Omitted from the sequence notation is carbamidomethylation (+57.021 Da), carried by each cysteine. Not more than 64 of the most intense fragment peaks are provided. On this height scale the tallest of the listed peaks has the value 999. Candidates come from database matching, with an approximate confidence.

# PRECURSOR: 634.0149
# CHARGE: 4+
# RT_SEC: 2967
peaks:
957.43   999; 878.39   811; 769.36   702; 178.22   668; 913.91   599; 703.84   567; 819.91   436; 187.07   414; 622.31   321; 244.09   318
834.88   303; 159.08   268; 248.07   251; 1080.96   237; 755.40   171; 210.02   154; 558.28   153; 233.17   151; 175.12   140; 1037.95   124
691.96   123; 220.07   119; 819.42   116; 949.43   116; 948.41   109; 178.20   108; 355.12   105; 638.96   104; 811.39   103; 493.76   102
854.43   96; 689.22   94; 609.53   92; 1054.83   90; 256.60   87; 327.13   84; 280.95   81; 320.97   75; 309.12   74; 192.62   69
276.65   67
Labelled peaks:
- y1 +R, 175.12
- y7(2+), 493.76
- y8(2+) +E, 558.28
- y9(2+) +Q, 622.31
- y10(2+) +Y, 703.84
- y11(2+) +M, 769.36
- y12(2+) +M, 834.88
- y13(2+) +S, 878.39
- y14(2+) +A, 913.91
- y15(2+) +S, 957.43
- y16(3+) +C, 691.96
- y17(2+) +S, 1080.96
- b2 +AD, 187.07
- b3 +G, 244.09
- b4-H2O, 355.12
- b7-H2O, 689.22
- a2, 159.08
- int. SC-CO, 220.07
- int. SC, 248.07
First choice: ADGESCSASMMYQEGKFCYRR (99%)
Modified residues: only the fixed ones | Formula: C103H157N31O36S4 | Mass error: +0.6 ppm | Bonds covered: 14 of 20 | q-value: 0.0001

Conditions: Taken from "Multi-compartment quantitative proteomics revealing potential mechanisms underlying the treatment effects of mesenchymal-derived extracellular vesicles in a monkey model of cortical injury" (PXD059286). Organism of origin: Macaca mulatta. Aged female rhesus monkeys received a cortical injury to the hand area of primary motor cortex and were given intravenous vehicle (PBS) or mesenchymal stromal cell-derived extracellular vesicles; brain tissue, CSF and plasma proteomes were profiled over time. These runs are depleted plasma collected 14 days after injury, before the second infusion, from six monkeys. Experimental condition: material: depleted plasma; health: cortical injury of primary motor cortex; time: 14 days after injury (before second infusion). Proteins were proteolysed with trypsin. Spectra from Orbitrap Fusion Lumos, fragmentation method HCD.